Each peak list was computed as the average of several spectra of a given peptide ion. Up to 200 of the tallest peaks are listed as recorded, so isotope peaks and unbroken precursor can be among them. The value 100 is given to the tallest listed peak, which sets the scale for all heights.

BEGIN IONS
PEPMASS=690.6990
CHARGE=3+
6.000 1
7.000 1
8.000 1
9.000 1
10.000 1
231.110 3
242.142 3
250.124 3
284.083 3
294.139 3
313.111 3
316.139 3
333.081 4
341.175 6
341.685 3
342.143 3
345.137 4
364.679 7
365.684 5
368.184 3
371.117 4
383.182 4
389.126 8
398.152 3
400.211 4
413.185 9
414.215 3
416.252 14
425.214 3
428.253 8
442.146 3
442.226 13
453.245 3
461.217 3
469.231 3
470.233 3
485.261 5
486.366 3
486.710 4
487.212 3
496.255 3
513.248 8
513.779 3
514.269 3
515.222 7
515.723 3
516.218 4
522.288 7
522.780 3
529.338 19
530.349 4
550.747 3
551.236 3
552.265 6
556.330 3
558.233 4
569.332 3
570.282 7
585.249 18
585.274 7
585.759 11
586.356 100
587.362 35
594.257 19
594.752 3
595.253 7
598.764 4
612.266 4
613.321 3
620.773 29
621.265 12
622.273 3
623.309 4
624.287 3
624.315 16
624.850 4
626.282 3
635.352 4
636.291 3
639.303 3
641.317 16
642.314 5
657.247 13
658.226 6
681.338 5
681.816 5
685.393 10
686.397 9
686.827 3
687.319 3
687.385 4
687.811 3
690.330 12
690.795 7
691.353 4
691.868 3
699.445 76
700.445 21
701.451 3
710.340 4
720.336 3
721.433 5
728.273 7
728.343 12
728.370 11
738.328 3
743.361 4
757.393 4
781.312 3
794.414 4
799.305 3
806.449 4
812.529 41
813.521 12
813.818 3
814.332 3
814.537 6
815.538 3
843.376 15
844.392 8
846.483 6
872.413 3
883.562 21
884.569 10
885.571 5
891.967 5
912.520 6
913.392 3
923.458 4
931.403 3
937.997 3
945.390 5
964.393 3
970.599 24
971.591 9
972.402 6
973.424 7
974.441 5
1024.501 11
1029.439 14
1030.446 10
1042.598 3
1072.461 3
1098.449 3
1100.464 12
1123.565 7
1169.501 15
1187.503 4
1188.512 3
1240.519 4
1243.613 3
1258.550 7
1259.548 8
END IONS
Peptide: PTAATAGASDEGASALLGLLQR
Est. probability: 99%
Could also be: nothing close
Chemical formula: C87H148N26O32
Share of listed intensity explained: 54%
Backbone bonds with an ion: 16 of 21
What each peak is:
416.252 y3+
529.338 y4+
586.356 y5+
699.445 y6+
812.529 y7+
883.562 y8+
970.599 y9+
341.175 b4+
442.226 b5+
513.248 b6+
570.282 b7+
641.317 b8+
728.370 b9+
843.376 b10+
972.402 b11+
1029.439 b12+
1100.464 b13+
1187.503 b14+
1258.550 b15+
569.332 y5-NH3+
891.967 y19-H2O++
552.265 b7-H2O+
623.309 b8-H2O+
710.340 b9-H2O+
1169.501 b14-H2O+
1240.519 b15-H2O+
242.142 a3+
485.261 a6+
613.321 a8+
345.137 int EGAS
389.126 int SDEG
530.349 y4+ isotope
587.362 y5+ isotope
642.314 b8+ isotope
700.445 y6+ isotope
701.451 y6+ 2nd isotope
813.521 y7+ isotope
814.537 y7+ 2nd isotope
815.538 y7+ 3rd isotope
844.392 b10+ isotope
884.569 y8+ isotope
885.571 y8+ 2nd isotope
971.591 y9+ isotope
1030.446 b12+ isotope
1188.512 b14+ isotope
1259.548 b15+ isotope

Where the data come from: Sample species: Zea mays. Fragmented using CID.